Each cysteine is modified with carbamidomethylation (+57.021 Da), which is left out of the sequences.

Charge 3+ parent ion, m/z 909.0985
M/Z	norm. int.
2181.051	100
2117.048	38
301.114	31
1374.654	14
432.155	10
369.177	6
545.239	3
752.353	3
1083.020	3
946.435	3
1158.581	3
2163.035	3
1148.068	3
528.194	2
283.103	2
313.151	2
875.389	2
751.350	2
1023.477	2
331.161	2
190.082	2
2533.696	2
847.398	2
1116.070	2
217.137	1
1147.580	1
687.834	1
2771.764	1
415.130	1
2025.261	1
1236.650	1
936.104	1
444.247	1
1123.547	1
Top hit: DGQMLPGEDEPLHALVTANTM[+15.9949]ENVK, probability 0.60 or anything else, probability 0.40
Fragment annotation: y6 2+ = 369.18 | y9 = 1023.48 | y20 = 2181.05 | y21 2+ = 1147.58 | b3 = 301.11 | b4 = 432.16 | b5 = 545.24 | y20-CH4SO = 2117.05 | y20-H2O = 2163.04 | b3-H2O = 283.10 | b4-NH3 = 415.13 | int(PGEDE) = 528.19

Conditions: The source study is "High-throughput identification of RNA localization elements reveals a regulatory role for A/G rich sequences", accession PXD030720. Sampled organism(s): Mus musculus. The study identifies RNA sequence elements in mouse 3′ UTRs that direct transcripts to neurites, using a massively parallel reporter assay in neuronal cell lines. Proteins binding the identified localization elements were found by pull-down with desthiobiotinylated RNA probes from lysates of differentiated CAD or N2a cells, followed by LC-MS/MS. Digested with trypsin. Spectra were acquired on Q Exactive HF. Charge deconvolution was applied to those fragments whose charge was readable.